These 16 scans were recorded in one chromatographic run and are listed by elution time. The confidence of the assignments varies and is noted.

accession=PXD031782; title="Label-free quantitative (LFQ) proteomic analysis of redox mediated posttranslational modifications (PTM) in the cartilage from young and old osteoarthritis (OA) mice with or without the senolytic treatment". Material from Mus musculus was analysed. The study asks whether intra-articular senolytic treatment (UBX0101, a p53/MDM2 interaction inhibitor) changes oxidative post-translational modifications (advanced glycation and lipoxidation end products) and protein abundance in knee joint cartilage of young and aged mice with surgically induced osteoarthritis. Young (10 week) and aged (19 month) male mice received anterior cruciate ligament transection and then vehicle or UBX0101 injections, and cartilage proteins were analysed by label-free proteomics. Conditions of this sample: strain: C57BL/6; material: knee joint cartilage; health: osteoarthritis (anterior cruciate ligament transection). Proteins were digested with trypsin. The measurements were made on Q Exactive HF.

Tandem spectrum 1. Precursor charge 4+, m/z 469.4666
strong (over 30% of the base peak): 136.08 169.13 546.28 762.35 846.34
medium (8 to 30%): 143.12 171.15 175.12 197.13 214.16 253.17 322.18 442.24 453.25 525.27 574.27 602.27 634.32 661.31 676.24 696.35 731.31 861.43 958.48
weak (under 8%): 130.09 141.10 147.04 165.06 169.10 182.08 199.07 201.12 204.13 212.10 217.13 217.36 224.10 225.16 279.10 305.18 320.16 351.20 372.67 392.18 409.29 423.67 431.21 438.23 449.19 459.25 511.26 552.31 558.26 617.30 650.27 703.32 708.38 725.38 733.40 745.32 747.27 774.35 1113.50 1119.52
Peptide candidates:
  [+57.0215]-LRDC[+57.0215]EDAPVTDSHFR (prob. 70%)
Fragment annotation: 141.10 internal-AP-CO | 143.12 a1 | 169.10 internal-AP | 169.13 internal-PV-CO | 175.12 y1 | 197.13 internal-PV | 201.12 internal-VT | 320.16 y8^3 | 322.18 y2 | 372.67 y6-H2O^2 | 423.67 b6^2 | 431.21 y7^2 | 442.24 b3 | 546.28 y4 | 574.27 a4 | 602.27 b4 | 661.31 y5 | 703.32 a5 | 731.31 b5 | 745.32 y6-NH3 | 762.35 y6 | 846.34 b6 | 861.43 y7 | 958.48 y8 | 1113.50 b9

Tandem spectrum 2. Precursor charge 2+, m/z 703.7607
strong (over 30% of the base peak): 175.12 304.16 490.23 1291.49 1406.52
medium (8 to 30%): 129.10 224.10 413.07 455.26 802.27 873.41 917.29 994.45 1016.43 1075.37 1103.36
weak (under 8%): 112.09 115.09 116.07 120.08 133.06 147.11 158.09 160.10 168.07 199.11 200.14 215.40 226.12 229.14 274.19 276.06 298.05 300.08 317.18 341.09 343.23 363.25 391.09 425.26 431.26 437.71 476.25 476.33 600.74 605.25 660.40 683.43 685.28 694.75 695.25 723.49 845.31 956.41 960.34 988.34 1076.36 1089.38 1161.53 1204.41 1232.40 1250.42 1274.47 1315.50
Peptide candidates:
  DC[+57.0215]DFLEDGEER with a sodium ion in place of a proton (+21.982 Da); the site is not settled (prob. 90%)
Taxon: Mus musculus
Fragment annotation: 112.09 imm R-NH3 | 120.08 imm F | 158.09 y1-NH3 | 175.12 y1 | 276.06 b2 | 298.05 internal-C[+57.0215]D[+21.9819] | 304.16 y2 | 413.07 b3 | 490.23 y4 | 605.25 y5 | 694.75 precursor-H2O^2 | 695.25 precursor-NH3^2 | 802.27 b6 | 917.29 b7 | 994.45 y8 | 1075.37 a9 | 1103.36 b9 | 1204.41 a10 | 1232.40 b10 | 1274.47 y10-NH3 | 1291.49 y10 | 1406.52 precursor

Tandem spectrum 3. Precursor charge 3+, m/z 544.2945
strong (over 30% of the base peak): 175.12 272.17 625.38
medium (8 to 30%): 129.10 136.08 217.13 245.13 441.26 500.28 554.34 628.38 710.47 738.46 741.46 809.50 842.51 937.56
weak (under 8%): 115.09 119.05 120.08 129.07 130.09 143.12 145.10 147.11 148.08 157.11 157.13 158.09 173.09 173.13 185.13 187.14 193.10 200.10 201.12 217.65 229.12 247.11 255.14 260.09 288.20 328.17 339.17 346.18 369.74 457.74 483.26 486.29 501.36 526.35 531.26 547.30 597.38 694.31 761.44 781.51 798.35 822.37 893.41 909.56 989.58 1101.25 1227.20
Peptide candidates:
  [+57.0215]-RVQIALAQYSGDPR (prob. 65%)
Fragment annotation: 136.08 imm Y | 157.11 y1-H2O | 157.13 internal-IA-CO | 158.09 y1-NH3 | 175.12 y1 | 185.13 internal-IA | 200.10 internal-AQ | 255.14 y2-NH3 | 260.09 internal-SGD | 272.17 y2 | 369.74 b6^2 | 441.26 b3 | 526.35 a4 | 531.26 y5 | 554.34 b4 | 597.38 a5 | 625.38 b5 | 694.31 y6 | 710.47 a6 | 738.46 b6 | 781.51 a7 | 809.50 b7 | 822.37 y7 | 893.41 y8 | 909.56 a8 | 937.56 b8

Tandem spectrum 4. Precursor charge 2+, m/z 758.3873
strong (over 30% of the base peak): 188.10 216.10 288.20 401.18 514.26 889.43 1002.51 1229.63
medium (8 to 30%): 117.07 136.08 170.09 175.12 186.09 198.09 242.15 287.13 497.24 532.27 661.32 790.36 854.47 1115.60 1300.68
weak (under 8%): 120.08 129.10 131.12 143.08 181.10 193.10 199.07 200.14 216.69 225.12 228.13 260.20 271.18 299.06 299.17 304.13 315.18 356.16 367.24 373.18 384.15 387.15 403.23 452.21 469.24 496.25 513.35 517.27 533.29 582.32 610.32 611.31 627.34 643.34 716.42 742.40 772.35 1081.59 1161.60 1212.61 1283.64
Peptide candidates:
  [+57.0215]-SAANLIVEEEDLR (prob. 65%)
Fragment annotation: 117.07 a1 | 143.08 internal-AA | 175.12 y1 | 186.09 internal-AN | 188.10 a2 | 198.09 b2-H2O | 200.14 internal-NL-CO | 216.10 b2 | 228.13 internal-NL | 271.18 y2-NH3 | 287.13 b3 | 288.20 y2 | 299.17 internal-ANL | 373.18 a4 | 384.15 b4-NH3 | 401.18 b4 | 403.23 y3 | 496.25 b5-H2O | 497.24 b5-NH3 | 514.26 b5 | 532.27 y4 | 610.32 b6-NH3 | 627.34 b6 | 661.32 y5 | 772.35 y6-H2O | 790.36 y6 | 889.43 y7 | 1002.51 y8 | 1115.60 y9 | 1212.61 y10-NH3 | 1229.63 y10 | 1283.64 y11-NH3 | 1300.68 y11

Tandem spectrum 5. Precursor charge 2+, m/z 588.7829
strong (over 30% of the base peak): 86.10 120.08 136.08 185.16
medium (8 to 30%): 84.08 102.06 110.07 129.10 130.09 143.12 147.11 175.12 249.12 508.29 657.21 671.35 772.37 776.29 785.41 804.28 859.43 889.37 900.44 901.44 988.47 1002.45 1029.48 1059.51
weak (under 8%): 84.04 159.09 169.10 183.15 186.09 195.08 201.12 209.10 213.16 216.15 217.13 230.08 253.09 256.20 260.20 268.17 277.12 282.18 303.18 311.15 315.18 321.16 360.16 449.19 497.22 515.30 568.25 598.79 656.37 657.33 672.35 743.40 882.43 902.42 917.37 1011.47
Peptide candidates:
  FEDENFILK, carrying a sodium ion in place of a proton (+21.982 Da) at an undetermined site (prob. 90%)
Taxon: Mus musculus
Fragment annotation: 84.04 imm E-H2O | 84.08 imm K-NH3 | 86.10 imm L/I | 102.06 imm E | 120.08 imm F | 129.10 y1-H2O | 130.09 y1-NH3 | 147.11 y1 | 249.12 a2 | 260.20 y2 | 277.12 b2 | 657.21 b5 | 776.29 a6 | 785.41 y6 | 804.28 b6 | 882.43 y7-H2O | 889.37 a7 | 900.44 y7 | 917.37 b7 | 1011.47 y8-H2O | 1029.48 y8

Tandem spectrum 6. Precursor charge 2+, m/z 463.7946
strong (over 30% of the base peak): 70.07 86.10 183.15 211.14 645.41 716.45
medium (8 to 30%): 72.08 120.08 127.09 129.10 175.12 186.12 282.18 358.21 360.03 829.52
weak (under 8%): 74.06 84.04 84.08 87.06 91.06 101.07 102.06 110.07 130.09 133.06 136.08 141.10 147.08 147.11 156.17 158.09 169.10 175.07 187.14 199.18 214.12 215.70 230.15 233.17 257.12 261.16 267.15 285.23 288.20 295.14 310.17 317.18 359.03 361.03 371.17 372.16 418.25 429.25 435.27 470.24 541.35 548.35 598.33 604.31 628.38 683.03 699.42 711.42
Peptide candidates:
  PIAPIFIR (prob. 99%)
Calculated monoisotopic mass: 925.5749 Da
Taxon: Mus musculus
Fragment annotation: 70.07 imm P | 86.10 imm L/I | 120.08 imm F | 141.10 internal-AP-CO | 158.09 y1-NH3 | 169.10 internal-AP | 175.12 y1 | 183.15 a2 | 211.14 b2 | 233.17 internal-IF-CO | 261.16 internal-IF | 282.18 b3 | 288.20 y2 | 358.21 internal-PIF | 418.25 y3-NH3 | 429.25 internal-APIF | 435.27 y3 | 548.35 y4 | 628.38 y5-NH3 | 645.41 y5 | 699.42 y6-NH3 | 716.45 y6 | 829.52 y7

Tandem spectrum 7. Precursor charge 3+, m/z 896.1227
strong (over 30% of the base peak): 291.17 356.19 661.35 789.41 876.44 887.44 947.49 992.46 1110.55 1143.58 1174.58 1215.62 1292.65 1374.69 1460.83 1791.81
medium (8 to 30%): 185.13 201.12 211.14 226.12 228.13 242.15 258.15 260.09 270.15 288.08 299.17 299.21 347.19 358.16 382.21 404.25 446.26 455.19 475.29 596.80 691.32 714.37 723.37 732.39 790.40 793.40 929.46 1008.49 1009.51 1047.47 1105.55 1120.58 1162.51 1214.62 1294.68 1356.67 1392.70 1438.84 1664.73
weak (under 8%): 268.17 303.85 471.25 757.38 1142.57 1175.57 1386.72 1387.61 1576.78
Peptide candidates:
  [+57.0215]-LKEGTQYDLSVTALYASGAGEALSGK (prob. 60%)
  LK[+57.0215]EGTQYDLSVTALYASGAGEALSGK (prob. 5%)
Fragment annotation for the leading candidate: 185.13 internal-AL | 201.12 internal-LS | 258.15 internal-KE | 291.17 y3 | 299.21 b2 | 404.25 y4 | 475.29 y5 | 596.80 b10^2 | 661.35 y7 | 714.37 b6 | 723.37 b13-H2O^2 | 732.39 y8 | 789.41 y9 | 876.44 y10 | 929.46 y11-H2O | 947.49 y11 | 992.46 b8 | 1105.55 b9 | 1110.55 y12 | 1174.58 b10-H2O | 1175.57 b10-NH3 | 1294.68 y14 | 1374.69 b12-H2O | 1392.70 b12

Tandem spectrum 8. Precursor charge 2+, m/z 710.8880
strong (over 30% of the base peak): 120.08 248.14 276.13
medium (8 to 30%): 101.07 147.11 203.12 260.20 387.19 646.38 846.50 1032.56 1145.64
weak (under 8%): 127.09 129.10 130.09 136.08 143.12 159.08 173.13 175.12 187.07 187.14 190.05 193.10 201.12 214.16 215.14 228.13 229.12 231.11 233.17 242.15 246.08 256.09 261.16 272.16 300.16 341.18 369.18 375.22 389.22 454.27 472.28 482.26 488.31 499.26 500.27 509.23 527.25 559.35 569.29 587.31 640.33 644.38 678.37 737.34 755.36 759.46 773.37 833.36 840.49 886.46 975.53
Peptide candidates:
  [+57.0215]-AFLGESISALDIK (prob. 70%)
Fragment annotation: 101.07 a1 | 120.08 imm F | 129.10 y1-H2O | 130.09 y1-NH3 | 147.11 y1 | 159.08 internal-SA | 173.13 internal-SI-CO | 187.07 internal-GE | 201.12 internal-SI | 229.12 internal-LD | 233.17 internal-FL-CO | 248.14 a2 | 260.20 y2 | 261.16 internal-FL | 276.13 b2 | 300.16 internal-LGE | 375.22 y3 | 387.19 internal-LGES | 389.22 b3 | 488.31 y4 | 559.35 y5 | 646.38 y6 | 759.46 y7 | 846.50 y8 | 1032.56 y10 | 1145.64 y11

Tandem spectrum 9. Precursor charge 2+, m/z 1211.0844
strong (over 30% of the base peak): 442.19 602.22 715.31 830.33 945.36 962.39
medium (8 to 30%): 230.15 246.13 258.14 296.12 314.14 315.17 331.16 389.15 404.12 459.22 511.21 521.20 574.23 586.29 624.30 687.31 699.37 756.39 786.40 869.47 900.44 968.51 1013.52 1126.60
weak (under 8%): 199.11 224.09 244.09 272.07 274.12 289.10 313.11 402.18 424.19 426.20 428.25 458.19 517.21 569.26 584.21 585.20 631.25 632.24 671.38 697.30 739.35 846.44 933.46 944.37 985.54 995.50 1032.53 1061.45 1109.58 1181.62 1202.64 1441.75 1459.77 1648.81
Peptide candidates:
  [+57.0215]-SLGLKDDNIIFSVPTDQC[+57.0215]IDN (prob. 75%)
Fragment annotation: 230.15 a2 | 258.14 b2 | 296.12 internal-PTD-H2O | 314.14 internal-PTD | 315.17 b3 | 389.15 internal-C[+57.0215]ID | 402.18 internal-QC[+57.0215]I | 404.12 internal-DQC[+57.0215] | 428.25 b4 | 442.19 internal-PTDQ | 458.19 internal-DDNI | 517.21 internal-DQC[+57.0215]I | 521.20 y4 | 602.22 internal-PTDQC[+57.0215] | 631.25 y5-H2O | 632.24 y5-NH3 | 671.38 b6 | 715.31 internal-PTDQC[+57.0215]I | 786.40 b7 | 900.44 b8 | 944.37 y8-H2O | 945.36 y8-NH3 | 962.39 y8 | 995.50 b9-H2O | 1013.52 b9 | 1061.45 y9 | 1109.58 b10-NH3 | 1126.60 b10 | 1441.75 b13-H2O | 1459.77 b13

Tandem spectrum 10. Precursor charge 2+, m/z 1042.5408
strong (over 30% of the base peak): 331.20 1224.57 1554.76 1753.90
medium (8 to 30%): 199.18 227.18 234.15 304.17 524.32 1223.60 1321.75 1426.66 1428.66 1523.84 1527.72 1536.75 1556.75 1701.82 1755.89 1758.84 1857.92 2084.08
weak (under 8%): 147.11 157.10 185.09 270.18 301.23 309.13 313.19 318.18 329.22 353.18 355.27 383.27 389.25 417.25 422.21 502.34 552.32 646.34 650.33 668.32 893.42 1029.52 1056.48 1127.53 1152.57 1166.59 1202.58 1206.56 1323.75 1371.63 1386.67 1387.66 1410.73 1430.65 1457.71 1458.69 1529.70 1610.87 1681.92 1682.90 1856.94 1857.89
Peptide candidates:
  LIVGFPAYGHTFILSDPSK and a sodium ion in place of a proton (+21.982 Da), position not fixed by the fragments (prob. 90%)
Fragment annotation: 147.11 y1 | 157.10 internal-VG | 185.09 internal-PS | 199.18 a2 | 227.18 b2 | 234.15 y2 | 270.18 internal-IVG | 304.17 internal-VGF | 313.19 y3-H2O | 331.20 y3 | 355.27 a4 | 383.27 b4 | 417.25 internal-IVGF | 668.32 y6 | 1029.52 y9 | 1166.59 y10 | 1223.60 y11 | 1386.67 y12 | 1457.71 y13 | 1536.75 y14-H2O | 1554.76 y14 | 1701.82 y15 | 1753.90 b16 | 1758.84 y16 | 1857.92 y17 | 2084.08 precursor

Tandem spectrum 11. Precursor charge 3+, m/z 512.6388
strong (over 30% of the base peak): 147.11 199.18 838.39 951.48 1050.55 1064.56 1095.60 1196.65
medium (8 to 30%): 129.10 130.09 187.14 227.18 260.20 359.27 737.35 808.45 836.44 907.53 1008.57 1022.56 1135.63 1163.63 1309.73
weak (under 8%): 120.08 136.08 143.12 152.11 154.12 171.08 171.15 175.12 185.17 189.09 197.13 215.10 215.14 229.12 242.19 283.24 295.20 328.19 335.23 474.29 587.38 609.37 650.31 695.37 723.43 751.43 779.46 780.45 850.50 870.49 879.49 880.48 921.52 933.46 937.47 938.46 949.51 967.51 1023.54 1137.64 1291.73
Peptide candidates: no reliable match

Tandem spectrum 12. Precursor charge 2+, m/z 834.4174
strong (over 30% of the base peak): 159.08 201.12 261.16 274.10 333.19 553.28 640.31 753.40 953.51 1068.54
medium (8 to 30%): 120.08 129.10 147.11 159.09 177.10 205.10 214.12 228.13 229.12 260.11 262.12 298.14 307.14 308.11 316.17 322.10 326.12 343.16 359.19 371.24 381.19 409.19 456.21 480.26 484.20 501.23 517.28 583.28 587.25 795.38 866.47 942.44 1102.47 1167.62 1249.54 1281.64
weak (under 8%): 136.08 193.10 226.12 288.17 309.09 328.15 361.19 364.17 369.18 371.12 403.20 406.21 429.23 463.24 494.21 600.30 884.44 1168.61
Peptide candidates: unassigned

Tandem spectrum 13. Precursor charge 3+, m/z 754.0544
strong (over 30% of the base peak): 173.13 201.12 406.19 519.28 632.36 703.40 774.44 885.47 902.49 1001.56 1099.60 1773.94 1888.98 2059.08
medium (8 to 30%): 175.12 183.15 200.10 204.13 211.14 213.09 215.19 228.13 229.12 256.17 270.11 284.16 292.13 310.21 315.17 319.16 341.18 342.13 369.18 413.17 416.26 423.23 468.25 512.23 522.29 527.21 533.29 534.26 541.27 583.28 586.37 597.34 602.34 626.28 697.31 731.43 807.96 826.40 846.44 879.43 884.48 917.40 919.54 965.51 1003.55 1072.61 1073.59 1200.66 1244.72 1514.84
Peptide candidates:
  SINPDEAVAYGAAVQAAILSGDK (prob. 90%)
Calculated monoisotopic mass: 2259.1383 Da
Fragment annotation: 173.13 a2 | 200.10 internal-QA | 201.12 b2 | 213.09 internal-PD | 228.13 internal-IN | 256.17 internal-AAI | 292.13 internal-AYG | 315.17 b3 | 319.16 y3 | 342.13 internal-PDE | 406.19 y4 | 413.17 internal-PDEA | 519.28 y5 | 632.36 y6 | 703.40 y7 | 774.44 y8 | 826.40 b8 | 879.43 b9-H2O | 884.48 y9-H2O | 885.47 y9-NH3 | 902.49 y9 | 1001.56 y10 | 1072.61 y11 | 1200.66 y13

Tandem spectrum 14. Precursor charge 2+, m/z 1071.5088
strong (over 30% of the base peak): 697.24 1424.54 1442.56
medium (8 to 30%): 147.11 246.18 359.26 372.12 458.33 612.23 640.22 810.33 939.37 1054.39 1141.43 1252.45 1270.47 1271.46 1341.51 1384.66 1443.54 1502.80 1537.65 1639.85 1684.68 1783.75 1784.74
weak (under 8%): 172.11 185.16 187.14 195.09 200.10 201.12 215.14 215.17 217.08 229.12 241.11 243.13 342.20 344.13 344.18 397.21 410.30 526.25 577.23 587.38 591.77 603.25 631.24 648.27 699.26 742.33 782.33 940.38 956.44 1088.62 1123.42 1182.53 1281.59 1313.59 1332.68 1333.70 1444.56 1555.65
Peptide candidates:
  C[+39.9949]EVMHGIEDSEATLEVIVK (prob. 70%)
Fragment annotation: 147.11 y1 | 187.14 internal-TL-CO | 195.09 internal-HG | 201.12 internal-EV-CO | 215.14 internal-TL | 217.08 internal-SE | 229.12 internal-EV | 243.13 internal-IE | 246.18 y2 | 342.20 internal-LEV | 344.13 a3 | 344.18 internal-TLE | 359.26 y3 | 372.12 b3 | 458.33 y4 | 587.38 y5 | 612.23 a5 | 640.22 b5 | 697.24 b6 | 782.33 a7 | 810.33 b7 | 939.37 b8 | 1054.39 b9 | 1088.62 y10 | 1123.42 b10-H2O | 1141.43 b10 | 1252.45 b11-H2O | 1270.47 b11 | 1332.68 y12 | 1341.51 b12 | 1424.54 b13-H2O | 1442.56 b13 | 1502.80 y14 | 1555.65 b14 | 1639.85 y15 | 1684.68 b15 | 1783.75 b16 | 1784.74 b16 isotope

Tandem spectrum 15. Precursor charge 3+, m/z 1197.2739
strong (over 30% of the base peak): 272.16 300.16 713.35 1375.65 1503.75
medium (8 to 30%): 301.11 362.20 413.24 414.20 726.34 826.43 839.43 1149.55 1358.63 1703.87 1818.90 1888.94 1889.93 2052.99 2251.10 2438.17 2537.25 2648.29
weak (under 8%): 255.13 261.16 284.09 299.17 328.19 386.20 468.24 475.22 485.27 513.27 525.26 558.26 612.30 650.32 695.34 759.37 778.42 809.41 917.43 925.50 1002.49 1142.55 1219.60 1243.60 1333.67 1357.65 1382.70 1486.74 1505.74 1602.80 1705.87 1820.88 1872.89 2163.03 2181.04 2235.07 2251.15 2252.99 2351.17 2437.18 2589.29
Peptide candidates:
  [+57.0215]-LEIGQDLVQVSVAQYADTVKPEFYLNSYTNK (prob. 65%)
  LE[+57.0215]IGQDLVQVSVAQYADTVKPEFYLNSYTNK (prob. 5%)
Fragment annotation for the leading candidate: 261.16 y2 | 272.16 a2 | 299.17 internal-IGQ | 300.16 b2 | 301.11 internal-GQD | 328.19 internal-DLV | 362.20 y3 | 386.20 internal-SVAQ | 413.24 b3 | 414.20 internal-IGQD | 612.30 y5 | 650.32 internal-PEFYL | 695.34 b6-H2O | 713.35 b6 | 726.34 y6 | 809.41 b7-NH3 | 826.43 b7 | 839.43 y7 | 925.50 b8 | 1002.49 y8 | 1149.55 y9 | 1219.60 y21^2 | 1357.65 y11-H2O | 1358.63 y11-NH3 | 1375.65 y11 | 1382.70 y24^2 | 1486.74 y12-NH3 | 1503.75 y12 | 1602.80 y13 | 1703.87 y14 | 1818.90 y15 | 1872.89 y16-NH3 | 1889.93 y16 | 2052.99 y17 | 2163.03 y18-H2O | 2181.04 y18 | 2235.07 y19-NH3 | 2351.17 y20 | 2438.17 y21 | 2537.25 y22 | 2648.29 y23-NH3

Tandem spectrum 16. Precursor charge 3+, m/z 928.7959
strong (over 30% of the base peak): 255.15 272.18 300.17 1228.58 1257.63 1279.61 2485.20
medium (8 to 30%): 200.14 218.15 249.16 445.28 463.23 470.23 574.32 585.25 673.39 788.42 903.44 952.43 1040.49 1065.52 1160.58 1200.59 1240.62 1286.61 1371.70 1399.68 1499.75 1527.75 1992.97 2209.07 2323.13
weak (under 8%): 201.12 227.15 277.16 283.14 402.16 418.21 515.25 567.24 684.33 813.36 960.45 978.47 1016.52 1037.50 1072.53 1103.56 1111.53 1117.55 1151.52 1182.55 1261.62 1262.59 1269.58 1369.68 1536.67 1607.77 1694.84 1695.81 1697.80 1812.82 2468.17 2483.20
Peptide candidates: unknown